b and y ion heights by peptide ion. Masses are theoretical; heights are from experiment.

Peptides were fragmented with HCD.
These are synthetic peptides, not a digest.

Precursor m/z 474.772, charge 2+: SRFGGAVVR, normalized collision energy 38
175.119 (100) y1+
244.140 (11) b2+
274.187 (6) y2+
431.256 (6) y8++
501.314 (10) y5+
505.252 (4) b5+
558.336 (49) y6+
576.289 (35) b6+
675.357 (44) b7+
705.404 (61) y7+
774.426 (12) b8+

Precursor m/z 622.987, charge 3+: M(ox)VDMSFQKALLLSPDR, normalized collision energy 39
175.119 (96) y1+
194.103 (2) y3++
237.619 (2) y4++
247.111 (27) b2+
290.146 (4) y2+
362.138 (42) b3+
387.199 (45) y3+
474.231 (88) y4+
493.179 (6) b4+
506.811 (4) y9++
527.738 (4) b9++
580.211 (6) b5+
587.315 (100) y5+
644.375 (1) y11++
687.891 (2) y12++
700.399 (89) y6+
753.411 (2) y13++
810.924 (3) y14++
813.483 (66) y7+
855.338 (3) b7+
860.459 (1) y15++
884.520 (87) y8+
1012.615 (34) y9+
1054.470 (5) b9+
1140.674 (12) y10+
1167.554 (2) b10+
1287.742 (5) y11+
1374.774 (3) y12+

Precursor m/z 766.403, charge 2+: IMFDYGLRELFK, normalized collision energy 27
147.113 (33) y1+
245.132 (60) b2+
294.181 (37) y2+
392.200 (5) b3+
407.265 (12) y3+
507.227 (25) b4+
513.293 (31) y8++
536.308 (2) y4+
563.273 (13) b9++
570.806 (8) y9++
619.816 (5) b10++
644.340 (100) y10++
670.291 (1) b5+
692.409 (9) y5+
709.860 (68) y11++
727.312 (1) b6+
805.493 (7) y6+
862.515 (35) y7+
996.497 (5) b8+
1025.578 (49) y8+
1125.540 (19) b9+
1140.605 (32) y9+
1238.624 (35) b10+
1287.673 (65) y10+
1385.692 (29) b11+
1418.714 (7) y11+

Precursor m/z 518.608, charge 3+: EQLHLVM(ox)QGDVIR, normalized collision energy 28
175.119 (13) y1+
258.108 (5) b2+
288.203 (18) y2+
344.193 (4) y6++
360.706 (3) b6++
387.271 (34) y3+
417.711 (21) y7++
434.223 (6) b7++
467.245 (3) y8++
502.298 (43) y4+
508.251 (7) b4+
559.320 (100) y5+
592.316 (10) y10++
621.336 (14) b5+
648.858 (19) y11++
687.378 (72) y6+
712.888 (1) y12++
720.404 (15) b6+
834.414 (12) y7+
867.439 (11) b7+
933.482 (3) y8+
1046.566 (6) y9+

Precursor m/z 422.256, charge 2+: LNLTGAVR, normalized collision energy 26
175.119 (8) y1+
228.134 (90) b2+
252.150 (1) y5++
274.187 (2) y2+
308.692 (2) y6++
341.218 (9) b3+
345.224 (4) y3+
365.714 (1) y7++
402.246 (81) y4+
442.266 (3) b4+
503.294 (98) y5+
616.378 (100) y6+
730.421 (41) y7+

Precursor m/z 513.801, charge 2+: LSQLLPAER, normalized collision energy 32
175.119 (8) y1+
201.123 (6) b2+
236.629 (9) y4++
293.171 (1) y5++
329.182 (23) b3+
375.199 (2) y3+
442.266 (10) b4+
472.251 (100) y4+
555.350 (1) b5+
585.336 (48) y5+
698.420 (44) y6+
826.478 (14) y7+
913.510 (12) y8+

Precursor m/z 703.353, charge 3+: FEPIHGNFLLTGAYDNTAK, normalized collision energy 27
147.113 (7) y1+
218.150 (3) y2+
277.118 (31) b2+
319.198 (3) y3+
356.169 (4) y6++
374.171 (2) b3+
391.688 (2) y7++
398.193 (2) b7++
420.198 (2) y8++
433.241 (11) y4+
470.722 (15) y9++
471.727 (14) b8++
527.264 (3) y10++
528.269 (16) b9++
548.267 (16) y5+
584.811 (6) b10++
624.314 (4) b5+
635.335 (6) b11++
663.846 (3) b12++
699.364 (1) b13++
711.331 (45) y6+
782.368 (28) y7+
795.378 (8) b7+
811.402 (6) y15++
839.389 (100) y8+
867.944 (2) y16++
916.471 (22) y17++
940.437 (91) y9+
942.447 (39) b8+
1053.521 (34) y10+
1055.531 (48) b9+
1166.605 (3) y11+
1168.615 (18) b10+